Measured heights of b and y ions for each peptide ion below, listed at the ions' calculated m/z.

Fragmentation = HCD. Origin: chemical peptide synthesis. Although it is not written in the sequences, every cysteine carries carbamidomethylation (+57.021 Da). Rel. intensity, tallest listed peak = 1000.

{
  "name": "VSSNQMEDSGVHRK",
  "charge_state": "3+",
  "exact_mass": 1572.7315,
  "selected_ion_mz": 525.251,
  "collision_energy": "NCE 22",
  "Mz": [147.113, 187.108, 220.640, 274.140, 298.685, 303.214, 342.201, 388.183, 399.714, 440.273, 464.236, 516.241, 529.756, 593.785, 596.363, 647.282, 650.807, 683.395, 694.323, 714.320, 737.839, 798.422, 891.351, 927.464, 1035.405, 1058.505],
  "h": [3, 214, 2, 4, 5, 3, 61, 9, 11, 8, 31, 15, 99, 60, 2, 5, 117, 14, 1000, 5, 892, 4, 11, 2, 3, 3],
  "annotation": ["y1+", "b2+", "y3++", "b3+", "y5++", "y2+", "y6++", "b4+", "y7++", "y3+", "y8++", "b5+", "y9++", "y10++", "y5+", "b6+", "y11++", "y6+", "y12++", "b13++", "y13++", "y7+", "b8+", "y8+", "b10+", "y9+"]
}

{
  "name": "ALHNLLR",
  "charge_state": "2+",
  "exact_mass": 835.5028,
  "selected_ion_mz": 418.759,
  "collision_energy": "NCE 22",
  "Mz": [175.119, 185.128, 288.203, 322.187, 326.698, 383.240, 401.287, 436.230, 515.330, 549.314, 652.389, 662.398],
  "h": [57, 54, 35, 109, 1000, 111, 27, 12, 236, 20, 226, 16],
  "annotation": ["y1+", "b2+", "y2+", "b3+", "y5++", "y6++", "y3+", "b4+", "y4+", "b5+", "y5+", "b6+"]
}

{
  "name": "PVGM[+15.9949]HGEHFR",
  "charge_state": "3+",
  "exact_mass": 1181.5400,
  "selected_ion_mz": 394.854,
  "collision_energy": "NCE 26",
  "Mz": [175.119, 197.128, 322.187, 323.159, 391.688, 459.246, 465.206, 493.717, 543.251, 588.289, 645.310, 782.369],
  "h": [648, 97, 351, 89, 620, 321, 62, 995, 1000, 79, 653, 243],
  "annotation": ["y1+", "b2+", "y2+", "y5++", "y6++", "y3+", "y7++", "y8++", "y9++", "y4+", "y5+", "y6+"]
}

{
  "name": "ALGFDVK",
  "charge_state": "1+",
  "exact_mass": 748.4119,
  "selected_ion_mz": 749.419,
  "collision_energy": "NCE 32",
  "Mz": [147.113, 185.128, 242.150, 246.181, 361.208, 504.245, 508.277, 565.298, 603.314],
  "h": [1000, 250, 444, 711, 648, 714, 271, 752, 367],
  "annotation": ["y1+", "b2+", "b3+", "y2+", "y3+", "b5+", "y4+", "y5+", "b6+"]
}

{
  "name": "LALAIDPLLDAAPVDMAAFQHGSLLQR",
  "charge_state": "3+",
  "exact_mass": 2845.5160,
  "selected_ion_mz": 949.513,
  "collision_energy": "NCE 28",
  "Mz": [175.119, 185.128, 298.213, 369.250, 416.262, 482.334, 597.361, 673.399, 679.854, 694.413, 807.497, 810.458, 835.428, 870.946, 906.465, 938.517, 963.978, 1020.520, 1077.062, 1085.585, 1125.589, 1156.622, 1183.102, 1239.644, 1275.163, 1358.700, 1473.727, 1669.848, 1740.885],
  "h": [44, 243, 431, 708, 28, 150, 191, 59, 20, 24, 50, 79, 263, 153, 173, 33, 290, 180, 68, 52, 1000, 53, 599, 230, 85, 65, 44, 159, 35],
  "annotation": ["y1+", "b2+", "b3+", "b4+", "y3+", "b5+", "b6+", "y6+", "y12++", "b7+", "b8+", "y7+", "y15++", "y16++", "y17++", "y8+", "y18++", "y19++", "y20++", "y9+", "y21++", "y10+", "y22++", "y23++", "y24++", "y12+", "y13+", "y15+", "y16+"]
}